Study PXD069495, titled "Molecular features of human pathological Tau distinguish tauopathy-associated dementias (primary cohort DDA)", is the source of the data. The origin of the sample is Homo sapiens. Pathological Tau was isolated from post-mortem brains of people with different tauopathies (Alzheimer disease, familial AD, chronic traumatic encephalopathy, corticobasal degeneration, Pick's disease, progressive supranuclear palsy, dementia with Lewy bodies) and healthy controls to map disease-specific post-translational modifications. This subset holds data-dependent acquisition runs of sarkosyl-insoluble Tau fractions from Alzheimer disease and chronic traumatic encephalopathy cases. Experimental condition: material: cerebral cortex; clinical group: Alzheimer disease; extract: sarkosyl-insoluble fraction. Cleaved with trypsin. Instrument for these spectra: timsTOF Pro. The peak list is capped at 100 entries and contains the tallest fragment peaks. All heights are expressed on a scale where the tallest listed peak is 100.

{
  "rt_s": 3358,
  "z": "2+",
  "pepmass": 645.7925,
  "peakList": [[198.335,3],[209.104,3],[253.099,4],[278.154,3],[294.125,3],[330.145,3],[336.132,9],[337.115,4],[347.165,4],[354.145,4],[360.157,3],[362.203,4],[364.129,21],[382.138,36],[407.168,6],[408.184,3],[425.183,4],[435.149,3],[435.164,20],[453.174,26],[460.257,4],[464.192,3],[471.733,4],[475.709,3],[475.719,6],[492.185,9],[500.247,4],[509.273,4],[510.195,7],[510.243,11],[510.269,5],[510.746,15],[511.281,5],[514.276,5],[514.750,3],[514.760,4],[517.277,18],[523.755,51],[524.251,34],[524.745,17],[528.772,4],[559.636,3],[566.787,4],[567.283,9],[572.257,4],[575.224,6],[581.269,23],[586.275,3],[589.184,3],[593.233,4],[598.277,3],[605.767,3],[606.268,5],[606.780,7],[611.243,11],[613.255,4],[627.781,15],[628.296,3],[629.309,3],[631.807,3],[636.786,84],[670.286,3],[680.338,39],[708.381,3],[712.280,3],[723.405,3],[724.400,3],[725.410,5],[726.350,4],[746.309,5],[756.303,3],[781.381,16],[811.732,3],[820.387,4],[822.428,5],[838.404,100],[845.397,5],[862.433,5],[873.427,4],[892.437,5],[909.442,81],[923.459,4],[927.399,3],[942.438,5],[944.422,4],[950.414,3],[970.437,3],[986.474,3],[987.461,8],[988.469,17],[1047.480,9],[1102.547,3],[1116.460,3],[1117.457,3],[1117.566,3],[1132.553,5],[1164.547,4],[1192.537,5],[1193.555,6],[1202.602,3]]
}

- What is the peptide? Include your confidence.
  EDHAGTYGLGDR (99%)

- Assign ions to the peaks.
  y8 (838.404) | prec-H2O 2+ (636.786) | y9 (909.442) | y10 2+ (523.755) | y6 (680.338) | b3 (382.138) | b4 (453.174) | y11 2+ (581.269) | b3-H2O (364.129) | b4-H2O (435.164) | y5 (517.277) | y7 (781.381) | b6 (611.243) | b5-H2O (492.185) | b5 (510.195) | b8-H2O 2+ (407.168) | y5-NH3 (500.247) | y3 (347.165) | a3 (354.145) | b9 (944.422) | b6-H2O (593.233) | y8-H2O (820.387) | y4 (460.257) | y11-H2O 2+ (572.257) | internal HA (209.104) | y3-NH3 (330.145) | b11 M+1 (1117.457) | y10-H2O 2+ (514.750) | b7-H2O (756.303) | b11 (1116.460)

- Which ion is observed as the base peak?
  What appears at m/z 838.404 is y8, namely the last 8 residues (GTYGLGDR), charge 1+.

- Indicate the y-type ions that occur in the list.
  y3, y4, y5, y6, y7, y8, y9, y10 and y11.

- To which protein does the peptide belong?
  Microtubule-associated protein tau (MAPT, P10636), residues 12 to 23.

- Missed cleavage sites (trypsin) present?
  There are none.